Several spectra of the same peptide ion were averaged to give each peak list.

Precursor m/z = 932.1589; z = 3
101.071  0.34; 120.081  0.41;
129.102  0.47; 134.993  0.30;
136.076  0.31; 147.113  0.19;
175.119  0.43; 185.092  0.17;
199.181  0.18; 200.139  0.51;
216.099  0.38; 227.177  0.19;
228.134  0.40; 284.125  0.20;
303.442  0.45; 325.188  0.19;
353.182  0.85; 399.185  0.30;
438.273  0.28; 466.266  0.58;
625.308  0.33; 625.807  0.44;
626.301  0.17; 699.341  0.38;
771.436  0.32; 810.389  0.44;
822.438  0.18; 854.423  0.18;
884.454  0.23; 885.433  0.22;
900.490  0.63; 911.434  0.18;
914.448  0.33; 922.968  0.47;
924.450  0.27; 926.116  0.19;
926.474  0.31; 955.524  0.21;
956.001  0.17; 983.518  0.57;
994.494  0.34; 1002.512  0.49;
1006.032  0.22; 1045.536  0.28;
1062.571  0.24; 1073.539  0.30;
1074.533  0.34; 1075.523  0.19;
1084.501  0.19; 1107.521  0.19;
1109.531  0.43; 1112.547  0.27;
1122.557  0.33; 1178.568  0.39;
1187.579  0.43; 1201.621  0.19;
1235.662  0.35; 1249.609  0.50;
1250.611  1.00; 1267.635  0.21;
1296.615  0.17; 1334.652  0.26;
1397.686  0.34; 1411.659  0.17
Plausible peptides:
1. QVIESNITGFAASQISFNELQELKK, probable, 90%
PTMs: none
Chemical formula: C124H200N32O41
Monoisotopic mass: 2793.4549 Da
Explained intensity: 15%
Cleavages seen: 5 of 24
Order not fixed by the main ion series: Q1-V2, I3-N6, T8-I15, S16-K24
Labelled peaks: 200.139 -> a2, 129.102 -> y1-H2O, 120.081 -> imm(F), 228.134 -> b2, 1235.662 -> y10, 101.071 -> a1, 1062.571 -> y19^2, 1006.032 -> y18^2, 147.113 -> y1

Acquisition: Sample species: Escherichia coli. Fragment ions were generated by HCD.